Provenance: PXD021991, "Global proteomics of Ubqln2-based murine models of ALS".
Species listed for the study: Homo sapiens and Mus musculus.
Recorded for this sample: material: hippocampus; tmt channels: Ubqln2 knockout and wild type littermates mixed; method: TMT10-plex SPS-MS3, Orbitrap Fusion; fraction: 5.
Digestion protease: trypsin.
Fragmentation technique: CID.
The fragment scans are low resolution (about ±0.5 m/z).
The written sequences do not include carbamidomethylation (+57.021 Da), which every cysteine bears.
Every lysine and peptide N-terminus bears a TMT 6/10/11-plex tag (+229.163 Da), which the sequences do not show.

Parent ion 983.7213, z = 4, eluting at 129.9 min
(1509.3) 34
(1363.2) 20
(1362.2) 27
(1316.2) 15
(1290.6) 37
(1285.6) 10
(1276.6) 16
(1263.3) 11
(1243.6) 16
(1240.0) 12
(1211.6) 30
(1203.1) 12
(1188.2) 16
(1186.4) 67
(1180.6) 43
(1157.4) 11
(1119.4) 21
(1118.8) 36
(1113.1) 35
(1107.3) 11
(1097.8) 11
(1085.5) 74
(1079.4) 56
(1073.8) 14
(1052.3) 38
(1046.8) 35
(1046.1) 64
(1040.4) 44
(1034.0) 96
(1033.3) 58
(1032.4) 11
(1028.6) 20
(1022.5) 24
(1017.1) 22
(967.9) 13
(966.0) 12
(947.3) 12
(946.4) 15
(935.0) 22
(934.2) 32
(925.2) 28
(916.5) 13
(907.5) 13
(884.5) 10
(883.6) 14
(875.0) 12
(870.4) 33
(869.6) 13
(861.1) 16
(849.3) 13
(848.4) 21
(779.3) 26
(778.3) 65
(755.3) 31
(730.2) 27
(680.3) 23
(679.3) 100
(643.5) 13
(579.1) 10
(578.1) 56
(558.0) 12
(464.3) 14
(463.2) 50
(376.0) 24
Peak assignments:
- y1, 376.0
- y2, 463.2
- y3, 578.1
- y4, 679.3
- y5, 778.3
- y20^2+, 1118.8
- y23^2+, 1285.6
- b3, 558.0
- b5, 730.2
- b7, 946.4
- b10, 1263.3
- b18^2+, 1033.3
- b19^2+, 1097.8
- b21^2+, 1211.6
- b22^2+, 1240.0
- b23^2+, 1290.6
- y23-H2O^2+, 1276.6
- b17-H2O^2+, 967.9
- y2 isotope, 464.3
- y3 isotope, 579.1
- y4 isotope, 680.3
- y5 isotope, 779.3
Candidate sequences:
1. LSQTASEDSDVFGEADAIQNNGTSAEDTAVTDSK (90%)
Modifications: only the fixed ones; Formula: C156[13C]8H261N41[15N]2O68; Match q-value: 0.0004; Protein match: Myelin basic protein (Mbp, P04370); Position in protein: 35-68; Neutral mass: 3930.856 Da